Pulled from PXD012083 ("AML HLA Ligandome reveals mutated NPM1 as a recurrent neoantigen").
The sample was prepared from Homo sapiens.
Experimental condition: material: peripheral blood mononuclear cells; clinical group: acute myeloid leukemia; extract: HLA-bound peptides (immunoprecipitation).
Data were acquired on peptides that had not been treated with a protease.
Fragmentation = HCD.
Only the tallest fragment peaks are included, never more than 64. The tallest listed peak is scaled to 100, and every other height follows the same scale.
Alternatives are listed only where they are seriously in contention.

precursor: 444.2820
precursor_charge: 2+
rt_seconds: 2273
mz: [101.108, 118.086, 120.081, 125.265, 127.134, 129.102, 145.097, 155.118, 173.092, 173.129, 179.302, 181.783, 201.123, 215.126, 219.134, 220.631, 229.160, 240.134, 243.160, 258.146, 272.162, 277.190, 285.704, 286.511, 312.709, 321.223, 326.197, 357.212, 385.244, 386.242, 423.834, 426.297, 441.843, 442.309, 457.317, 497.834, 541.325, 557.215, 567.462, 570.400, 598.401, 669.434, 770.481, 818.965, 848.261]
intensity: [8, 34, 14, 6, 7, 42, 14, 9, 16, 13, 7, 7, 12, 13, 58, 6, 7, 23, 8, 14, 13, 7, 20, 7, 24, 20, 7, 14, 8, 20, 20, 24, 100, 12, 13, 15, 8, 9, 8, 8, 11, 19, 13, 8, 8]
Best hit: KEKVLATV
Assignment confidence: 99%
Formula: C40H74N10O12 | Precursor mass error: +0.8 ppm | Explained intensity: 36% | Cleavages seen: 6 of 7 | From protein: Large ribosomal subunit protein eL6 (RPL6, Q02878) | Residues: 85-92
Identified fragments:
101.11  a1
118.09  y1
201.12  y2-H2O
219.13  y2
240.13  b2-H2O
243.16  b4^2+
258.15  b2
272.16  y3-H2O
357.21  int(EKV)
385.24  y4-H2O
386.24  b3
570.40  a5
598.40  b5
669.43  b6
770.48  b7